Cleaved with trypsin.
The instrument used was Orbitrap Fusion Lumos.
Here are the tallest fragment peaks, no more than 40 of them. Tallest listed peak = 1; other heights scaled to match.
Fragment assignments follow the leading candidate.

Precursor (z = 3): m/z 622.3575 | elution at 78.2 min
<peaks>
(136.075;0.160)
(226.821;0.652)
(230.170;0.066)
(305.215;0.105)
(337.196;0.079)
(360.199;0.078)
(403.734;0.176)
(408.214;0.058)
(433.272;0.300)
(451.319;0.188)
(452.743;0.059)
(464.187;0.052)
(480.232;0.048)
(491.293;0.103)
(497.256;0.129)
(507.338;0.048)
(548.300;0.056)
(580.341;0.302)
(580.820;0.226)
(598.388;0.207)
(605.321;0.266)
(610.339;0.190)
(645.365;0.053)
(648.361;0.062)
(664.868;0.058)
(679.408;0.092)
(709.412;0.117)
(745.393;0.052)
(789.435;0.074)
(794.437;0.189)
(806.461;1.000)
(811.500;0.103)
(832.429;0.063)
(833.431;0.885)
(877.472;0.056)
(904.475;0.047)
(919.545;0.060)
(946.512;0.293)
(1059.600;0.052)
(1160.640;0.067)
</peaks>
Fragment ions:
- y3+ +NAR, 360.199
- y4+ +H, 497.256
- y5+ +L, 610.339
- y6+ +V, 709.412
- y7+ +P, 806.461
- y7++, 403.734
- y8+ +L, 919.545
- b2+ +[TMTpro]-EN, 548.300
- b3+ +G, 605.321
- b5+ +LD, 833.431
- b6+ +L, 946.512
- b7+ +L, 1059.600
- y4-NH3+, 480.232
- y7-NH3+, 789.435
- cleaved tag, 305.215
First choice: [TMTpro]-ENGLDLLPVLHNAR
Est. probability: 0.99
PTMs: a TMTpro tag on the N-terminus
Elemental formula: C76[13C]7H138N22[15N]2O24
Error: +0.8 ppm
Explained intensity: 51%
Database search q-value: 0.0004
Residues whose order the peaks leave open: E1-N2, L4-D5, N12-R14
Probably mixed in: [TMTpro]-QFVDTYGVIPDHNVFK[TMTpro] (4+), giving y1+ 451.319, b2+ 580.341, y2+ 598.388, b3+ 679.408, b4+ 794.437, y4+ 811.500, y7+ 1160.640